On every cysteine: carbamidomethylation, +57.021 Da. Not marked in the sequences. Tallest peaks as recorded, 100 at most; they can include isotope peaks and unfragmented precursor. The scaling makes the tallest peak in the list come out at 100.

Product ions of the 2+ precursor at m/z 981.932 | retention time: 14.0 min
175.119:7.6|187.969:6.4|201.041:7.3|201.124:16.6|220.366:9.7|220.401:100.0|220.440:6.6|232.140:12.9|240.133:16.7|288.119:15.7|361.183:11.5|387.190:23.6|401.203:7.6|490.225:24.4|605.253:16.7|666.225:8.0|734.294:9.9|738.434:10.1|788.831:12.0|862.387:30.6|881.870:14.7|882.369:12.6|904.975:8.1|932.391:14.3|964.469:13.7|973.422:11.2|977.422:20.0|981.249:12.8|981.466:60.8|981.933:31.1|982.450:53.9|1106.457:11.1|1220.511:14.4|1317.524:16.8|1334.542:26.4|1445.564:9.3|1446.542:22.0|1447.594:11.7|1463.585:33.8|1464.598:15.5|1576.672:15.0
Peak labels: y(1) at 175.12; y(2) at 232.14; y(3) at 361.18; y(4) at 490.23; y(5) at 605.25; y(6) at 734.29; y(7) at 862.39; y(8) at 977.42; y(9) at 1106.46; y(10) at 1220.51; y(11) at 1334.54; y(12) at 1463.59; y(13) at 1576.67; y(13)²⁺ at 788.83; y(15)²⁺ at 881.87; y(16)²⁺ at 932.39; b(2) at 201.12; b(4) at 387.19; y(11)-NH3 at 1317.52; y(12)-H2O at 1445.56; b(3)-H2O at 240.13; p-NH3²⁺ at 973.42; p²⁺ at 981.93; internal-TGE at 288.12; internal-TGEI at 401.20; y(15)²⁺ isotope at 882.37; y(12) isotope at 1464.60
Peptide matches:
#1 VTGEIENNEDKEDEEGR - 0.99
Modified residues: none
Molecular formula: C77H123N23O37
Theoretical neutral mass: 1961.8450 Da
Matched intensity: 58%
Bond coverage: 15 of 16
Source protein: 60S ribosomal protein L5, putative (PF3D7_1424100, Q8ILL3)
Taxon: Plasmodium falciparum
Neutral mass: 1961.849 Da

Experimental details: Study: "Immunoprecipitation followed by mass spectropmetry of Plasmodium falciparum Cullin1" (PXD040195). This one is from Plasmodium falciparum 3D7. Sample details: material: parasite lysate (asexual erythrocytic stages); genotype: GFP-expressing control; treatment: GFP-Trap immunoprecipitation; time: asynchronous culture; medium: RPMI 1640-albumax with human erythrocytes; extract: GFP-Trap eluate, in-gel tryptic digest. Proteolysis: trypsin. The spectra come from Q Exactive HF, and fragmentation was by HCD.